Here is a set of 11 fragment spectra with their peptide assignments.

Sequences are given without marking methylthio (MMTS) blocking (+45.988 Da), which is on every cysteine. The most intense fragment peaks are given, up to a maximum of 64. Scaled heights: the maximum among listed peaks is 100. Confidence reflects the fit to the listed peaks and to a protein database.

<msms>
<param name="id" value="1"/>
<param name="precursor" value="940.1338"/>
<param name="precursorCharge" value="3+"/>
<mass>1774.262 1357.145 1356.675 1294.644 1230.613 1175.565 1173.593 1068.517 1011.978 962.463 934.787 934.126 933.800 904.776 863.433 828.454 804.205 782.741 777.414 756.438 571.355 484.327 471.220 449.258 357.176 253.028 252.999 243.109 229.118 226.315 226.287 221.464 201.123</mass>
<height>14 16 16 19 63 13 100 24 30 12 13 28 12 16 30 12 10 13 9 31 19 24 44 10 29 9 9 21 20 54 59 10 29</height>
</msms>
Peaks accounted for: 1011.98 is y(17) 2+ | 1068.52 is y(18) 2+ | 1173.59 is y(20) 2+ | 1230.61 is y(21) 2+ | 1294.64 is y(22) 2+ | 863.43 is y(22) 3+ | 229.12 is b(2) | 357.18 is b(3) | 471.22 is b(4) | 777.41 is b(7)-NH3 | 201.12 is a(2) | 933.80 is parent-NH3 3+ | 243.11 is internal QN | 934.13 is parent-NH3 3+ isotope
Rank 1: DLQNPIIVQLCDQWDNPAPVQHVK as its M+2 isotope (prob. 90%)

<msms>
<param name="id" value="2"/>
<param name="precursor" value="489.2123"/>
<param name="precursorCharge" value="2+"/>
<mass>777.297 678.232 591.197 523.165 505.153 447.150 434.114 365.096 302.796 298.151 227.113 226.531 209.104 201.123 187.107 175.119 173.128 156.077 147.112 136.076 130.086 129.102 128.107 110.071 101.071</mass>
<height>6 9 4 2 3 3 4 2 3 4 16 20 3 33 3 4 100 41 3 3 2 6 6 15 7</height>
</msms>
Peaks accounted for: 156.08 is y(1) | 227.11 is y(2) | 298.15 is y(3) | 447.15 is y(4) | 591.20 is y(6) | 678.23 is y(7) | 777.30 is y(8) | 201.12 is b(2) | 209.10 is y(2)-H2O | 173.13 is a(2) | 187.11 is internal VS | 365.10 is internal GSCA | 110.07 is imm. H
Rank 1: TVVSGSCAAH (prob. 99%)

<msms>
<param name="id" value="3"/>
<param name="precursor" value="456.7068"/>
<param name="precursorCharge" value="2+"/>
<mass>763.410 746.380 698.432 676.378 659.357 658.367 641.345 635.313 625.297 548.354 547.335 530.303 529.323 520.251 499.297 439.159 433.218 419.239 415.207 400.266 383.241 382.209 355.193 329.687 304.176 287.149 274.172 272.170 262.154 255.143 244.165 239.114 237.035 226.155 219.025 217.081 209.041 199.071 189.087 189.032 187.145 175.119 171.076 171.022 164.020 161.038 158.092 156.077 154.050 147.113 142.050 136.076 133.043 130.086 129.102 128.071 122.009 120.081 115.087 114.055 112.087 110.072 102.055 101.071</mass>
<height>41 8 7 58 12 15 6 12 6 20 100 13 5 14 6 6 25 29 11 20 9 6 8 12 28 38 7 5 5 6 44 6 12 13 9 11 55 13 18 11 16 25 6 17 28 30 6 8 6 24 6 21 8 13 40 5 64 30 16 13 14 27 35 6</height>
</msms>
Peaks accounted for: 147.11 is y(1) | 244.17 is y(2) | 400.27 is y(3) | 547.34 is y(4) | 274.17 is y(4) 2+ | 676.38 is y(5) | 763.41 is y(6) | 382.21 is y(6) 2+ | 237.04 is b(2) | 129.10 is y(1)-H2O | 130.09 is y(1)-NH3 | 226.16 is y(2)-H2O | 383.24 is y(3)-NH3 | 529.32 is y(4)-H2O | 658.37 is y(5)-H2O | 659.36 is y(5)-NH3 | 329.69 is y(5)-H2O 2+ | 746.38 is y(6)-NH3 | 219.03 is b(2)-H2O | 122.01 is a(1) | 209.04 is a(2) | 189.09 is internal SE-CO | 199.07 is internal SE-H2O | 217.08 is internal SE | 304.18 is internal FR | 415.21 is internal EFR-H2O | 433.22 is internal EFR | 520.25 is internal SEFR | 102.06 is imm. E | 112.09 is imm. R-NH3 | 120.08 is imm. F
Rank 1: CSEFRPK (prob. 99%)

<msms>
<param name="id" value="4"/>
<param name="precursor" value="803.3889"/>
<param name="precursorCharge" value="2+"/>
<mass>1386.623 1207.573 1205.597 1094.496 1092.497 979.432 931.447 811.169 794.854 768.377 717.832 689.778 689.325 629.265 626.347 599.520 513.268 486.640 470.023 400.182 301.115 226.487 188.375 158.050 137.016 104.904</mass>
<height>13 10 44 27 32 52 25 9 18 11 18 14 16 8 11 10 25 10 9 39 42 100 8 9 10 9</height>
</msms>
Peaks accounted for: 979.43 is y(9) | 1092.50 is y(10) | 1205.60 is y(11) | 301.12 is b(3) | 400.18 is b(4) | 513.27 is b(5) | 626.35 is b(6)
Rank 1: NDAVILPSCVEAEAK as its M+1 isotope (prob. 90%)

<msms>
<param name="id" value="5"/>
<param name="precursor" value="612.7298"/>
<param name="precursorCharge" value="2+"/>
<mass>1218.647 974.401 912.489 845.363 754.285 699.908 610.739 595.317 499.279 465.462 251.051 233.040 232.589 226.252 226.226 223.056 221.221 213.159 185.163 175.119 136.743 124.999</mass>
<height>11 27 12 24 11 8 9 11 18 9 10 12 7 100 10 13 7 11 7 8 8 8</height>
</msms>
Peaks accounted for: 175.12 is y(1) | 595.32 is y(5) | 845.36 is y(7) | 974.40 is y(8) | 251.05 is b(2) | 233.04 is b(2)-H2O | 223.06 is a(2)
Rank 1: CTECTSVFSR (prob. 90%)

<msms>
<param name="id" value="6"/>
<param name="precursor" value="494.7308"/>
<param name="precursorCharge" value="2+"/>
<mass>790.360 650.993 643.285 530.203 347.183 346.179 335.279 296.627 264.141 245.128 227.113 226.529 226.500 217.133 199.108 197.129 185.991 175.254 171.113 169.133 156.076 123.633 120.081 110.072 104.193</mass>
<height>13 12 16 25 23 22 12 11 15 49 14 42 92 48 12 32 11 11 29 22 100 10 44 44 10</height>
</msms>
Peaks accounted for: 156.08 is y(1) | 227.11 is y(2) | 530.20 is y(5) | 643.29 is y(6) | 790.36 is y(7) | 199.11 is b(2) | 346.18 is b(3) | 171.11 is a(2) | 217.13 is internal PF-CO | 245.13 is internal PF | 110.07 is imm. H | 120.08 is imm. F
Rank 1: TPFLGDMAH (prob. 99%)

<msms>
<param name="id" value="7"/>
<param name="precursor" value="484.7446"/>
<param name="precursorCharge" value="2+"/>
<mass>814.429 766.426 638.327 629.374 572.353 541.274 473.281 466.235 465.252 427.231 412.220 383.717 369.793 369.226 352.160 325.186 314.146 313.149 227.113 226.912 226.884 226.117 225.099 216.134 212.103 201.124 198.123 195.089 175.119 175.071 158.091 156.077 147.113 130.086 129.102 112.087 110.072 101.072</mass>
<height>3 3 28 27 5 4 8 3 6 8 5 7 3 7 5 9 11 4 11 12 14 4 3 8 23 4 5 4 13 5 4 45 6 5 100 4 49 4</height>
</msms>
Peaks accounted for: 156.08 is y(1) | 227.11 is y(2) | 314.15 is y(3) | 427.23 is y(4) | 541.27 is y(5) | 638.33 is y(6) | 766.43 is y(7) | 383.72 is y(7) 2+ | 313.15 is b(3)-H2O | 175.07 is a(2) | 325.19 is internal PNI | 412.22 is internal PNIS | 110.07 is imm. H
Rank 1: DSKPNISAH (prob. 99%)

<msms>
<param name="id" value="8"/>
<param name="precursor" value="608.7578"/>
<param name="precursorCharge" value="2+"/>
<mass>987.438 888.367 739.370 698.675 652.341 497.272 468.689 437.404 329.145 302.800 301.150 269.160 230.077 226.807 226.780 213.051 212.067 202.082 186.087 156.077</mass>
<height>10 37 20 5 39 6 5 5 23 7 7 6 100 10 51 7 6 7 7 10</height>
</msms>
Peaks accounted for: 156.08 is y(1) | 269.16 is y(2) | 652.34 is y(7) | 739.37 is y(8) | 888.37 is y(9) | 987.44 is y(10) | 230.08 is b(2) | 329.15 is b(3) | 212.07 is b(2)-H2O | 213.05 is b(2)-NH3 | 202.08 is a(2) | 301.15 is a(3) | 186.09 is internal GGA | 497.27 is internal PGGATI
Rank 1: DNVCSPGGATIH (prob. 99%)

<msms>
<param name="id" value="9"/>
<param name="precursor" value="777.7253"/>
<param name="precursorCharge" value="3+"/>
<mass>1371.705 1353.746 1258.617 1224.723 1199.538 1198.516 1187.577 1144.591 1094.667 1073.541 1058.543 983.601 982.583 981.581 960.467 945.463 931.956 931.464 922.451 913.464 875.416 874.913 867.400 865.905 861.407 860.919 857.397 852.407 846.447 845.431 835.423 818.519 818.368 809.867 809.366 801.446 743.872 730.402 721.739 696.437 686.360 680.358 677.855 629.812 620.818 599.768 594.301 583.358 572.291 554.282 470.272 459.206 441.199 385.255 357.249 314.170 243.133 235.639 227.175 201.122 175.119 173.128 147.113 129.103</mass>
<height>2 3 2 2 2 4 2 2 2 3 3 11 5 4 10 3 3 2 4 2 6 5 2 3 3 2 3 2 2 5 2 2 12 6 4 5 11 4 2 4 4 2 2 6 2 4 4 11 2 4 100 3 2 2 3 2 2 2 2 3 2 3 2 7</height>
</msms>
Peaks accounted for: 175.12 is y(1) | 470.27 is y(4) | 235.64 is y(4) 2+ | 583.36 is y(5) | 696.44 is y(6) | 845.43 is y(7) | 960.47 is y(8) | 1073.54 is y(9) | 1144.59 is y(10) | 945.46 is b(10) | 1058.54 is b(11) | 1187.58 is b(12) | 594.30 is b(12) 2+ | 1258.62 is b(13) | 629.81 is b(13) 2+ | 1371.71 is b(14) | 686.36 is b(14) 2+ | 743.87 is b(15) 2+ | 818.37 is b(16) 2+ | 874.91 is b(17) 2+ | 931.46 is b(18) 2+ | 620.82 is b(13)-H2O 2+ | 677.86 is b(14)-NH3 2+ | 809.37 is b(16)-H2O 2+ | 809.87 is b(16)-NH3 2+ | 865.91 is b(17)-H2O 2+ | 922.45 is b(18)-H2O 2+ | 227.18 is internal LL | 243.13 is internal LE | 314.17 is internal LEA | 875.42 is b(17) 2+ isotope
Rank 1: KDGNASGTTLLEALDCILPPTR (prob. 90%)

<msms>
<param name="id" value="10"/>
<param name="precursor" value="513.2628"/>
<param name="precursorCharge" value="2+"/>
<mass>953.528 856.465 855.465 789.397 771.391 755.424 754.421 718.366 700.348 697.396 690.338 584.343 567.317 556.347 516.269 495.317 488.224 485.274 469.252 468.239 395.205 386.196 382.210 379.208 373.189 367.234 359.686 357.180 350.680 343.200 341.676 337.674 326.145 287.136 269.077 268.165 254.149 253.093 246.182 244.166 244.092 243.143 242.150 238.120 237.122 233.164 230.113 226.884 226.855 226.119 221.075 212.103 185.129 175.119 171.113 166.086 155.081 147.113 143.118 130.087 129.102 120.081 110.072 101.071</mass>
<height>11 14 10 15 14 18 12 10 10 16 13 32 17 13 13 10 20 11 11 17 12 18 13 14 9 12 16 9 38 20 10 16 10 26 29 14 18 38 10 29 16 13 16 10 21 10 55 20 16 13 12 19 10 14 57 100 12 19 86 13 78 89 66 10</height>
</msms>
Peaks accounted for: 166.09 is y(1) | 237.12 is y(2) | 171.11 is b(2) | 242.15 is b(3) | 379.21 is b(4) | 516.27 is b(5) | 718.37 is b(7) | 359.69 is b(7) 2+ | 789.40 is b(8) | 395.21 is b(8) 2+ | 700.35 is b(7)-H2O | 350.68 is b(7)-H2O 2+ | 771.39 is b(8)-H2O | 386.20 is b(8)-H2O 2+ | 143.12 is a(2) | 110.07 is imm. H | 120.08 is imm. F
Rank 1: AVAHHTTAAF (prob. 99%)

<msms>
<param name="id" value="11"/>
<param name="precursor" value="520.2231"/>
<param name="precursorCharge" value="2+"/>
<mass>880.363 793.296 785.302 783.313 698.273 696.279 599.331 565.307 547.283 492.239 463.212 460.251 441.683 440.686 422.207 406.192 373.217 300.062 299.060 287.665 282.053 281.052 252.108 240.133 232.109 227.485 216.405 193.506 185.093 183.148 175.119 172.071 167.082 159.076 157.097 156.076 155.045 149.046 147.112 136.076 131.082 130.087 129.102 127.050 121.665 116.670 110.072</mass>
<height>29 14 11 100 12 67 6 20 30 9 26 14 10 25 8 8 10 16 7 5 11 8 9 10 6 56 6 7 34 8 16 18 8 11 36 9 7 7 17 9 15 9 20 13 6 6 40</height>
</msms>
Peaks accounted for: 175.12 is y(1) | 373.22 is y(3) | 460.25 is y(4) | 547.28 is y(5) | 696.28 is y(6) | 783.31 is y(7) | 880.36 is y(8) | 440.69 is y(8) 2+ | 159.08 is b(2) | 131.08 is a(2)
Rank 1: ASPSCSSPTR as its M+1 isotope (prob. 99%)

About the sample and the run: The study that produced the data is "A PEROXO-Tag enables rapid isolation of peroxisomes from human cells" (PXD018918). The specimen is from Homo sapiens. The enzyme used for digestion was trypsin. Mass spectrometer: Q Exactive HF-X.